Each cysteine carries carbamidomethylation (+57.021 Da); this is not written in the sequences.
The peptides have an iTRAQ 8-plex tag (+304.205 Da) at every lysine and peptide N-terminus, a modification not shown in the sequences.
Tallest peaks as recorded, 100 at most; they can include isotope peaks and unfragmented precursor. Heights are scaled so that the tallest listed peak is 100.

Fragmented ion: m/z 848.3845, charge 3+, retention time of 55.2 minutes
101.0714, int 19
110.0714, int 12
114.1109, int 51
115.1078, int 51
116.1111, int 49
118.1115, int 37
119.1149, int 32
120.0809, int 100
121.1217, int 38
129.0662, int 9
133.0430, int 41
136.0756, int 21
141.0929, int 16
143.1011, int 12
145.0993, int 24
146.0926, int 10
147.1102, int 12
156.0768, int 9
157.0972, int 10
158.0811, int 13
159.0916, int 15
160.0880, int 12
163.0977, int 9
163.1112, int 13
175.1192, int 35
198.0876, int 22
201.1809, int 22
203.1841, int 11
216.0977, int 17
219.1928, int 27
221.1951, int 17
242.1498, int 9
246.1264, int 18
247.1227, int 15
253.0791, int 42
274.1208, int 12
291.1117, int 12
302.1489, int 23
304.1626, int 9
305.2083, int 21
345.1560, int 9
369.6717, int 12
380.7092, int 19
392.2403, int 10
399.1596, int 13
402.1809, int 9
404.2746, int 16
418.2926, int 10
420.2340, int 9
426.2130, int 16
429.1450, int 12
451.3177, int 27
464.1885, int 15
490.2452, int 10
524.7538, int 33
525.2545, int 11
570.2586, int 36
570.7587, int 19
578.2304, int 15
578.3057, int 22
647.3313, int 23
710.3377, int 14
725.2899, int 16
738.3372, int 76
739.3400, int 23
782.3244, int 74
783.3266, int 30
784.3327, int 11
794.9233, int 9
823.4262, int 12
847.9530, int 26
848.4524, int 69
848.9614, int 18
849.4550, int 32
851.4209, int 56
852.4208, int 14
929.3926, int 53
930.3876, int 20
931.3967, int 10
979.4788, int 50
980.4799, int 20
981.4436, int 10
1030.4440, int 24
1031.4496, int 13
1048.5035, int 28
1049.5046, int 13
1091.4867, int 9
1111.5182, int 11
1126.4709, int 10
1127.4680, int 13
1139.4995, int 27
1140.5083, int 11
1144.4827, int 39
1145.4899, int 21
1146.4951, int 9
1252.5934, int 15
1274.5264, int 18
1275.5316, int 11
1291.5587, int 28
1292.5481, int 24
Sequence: SGECIQCLFNTFGFNCER (high, 99%)
Modified residues: only the fixed ones; Molecular formula: C101[13C]7H163N30[15N]O34S3; Monoisotopic mass: 2542.1346 Da; Bond coverage: 16 of 17; From protein: Laminin subunit beta-1 (C7M84_007646, A0A423TBN1); Protein's organism: Penaeus vannamei; Observed mass: 2542.132 Da
Peaks accounted for:
  738.34 b4
  782.32 y6
  851.42 b5
  929.39 y7
  115.11 reporter
  114.11 reporter
  979.48 b6
  116.11 reporter
  133.04 imm C(cam)
  1144.48 y9
  121.12 reporter
  118.11 reporter
  175.12 y1
  119.11 reporter
  783.33 y6 isotope
  1291.56 y10
  1139.50 b7
  1030.44 y8
  739.34 b4 isotope
  578.31 b3
  1145.49 y9 isotope
  980.48 b6 isotope
  930.39 y7 isotope
  101.07 imm Q
  1274.53 y10-17
  725.29 y5
  578.23 y4
  1252.59 b8
  464.19 y3
  852.42 b5 isotope
  710.34 a4
  1127.47 y9-17
  1031.45 y8 isotope
  823.43 a5
  1140.51 b7 isotope
  784.33 y6 2nd isotope
  1111.52 a7
  1275.53 y10-17 isotope
  1126.47 y9-18
  931.40 y7 2nd isotope
  392.24 b1
  304.16 y2
  1146.50 y9 2nd isotope
  402.18 internal CIQ

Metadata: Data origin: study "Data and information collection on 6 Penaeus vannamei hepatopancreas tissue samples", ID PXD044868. Source organism: Penaeus vannamei. Conditions of this sample: material: hepatopancreas; treatment: white spot syndrome virus infection; time: 12 h post infection. Enzyme: trypsin. Measurements were performed with Q Exactive HF as the instrument.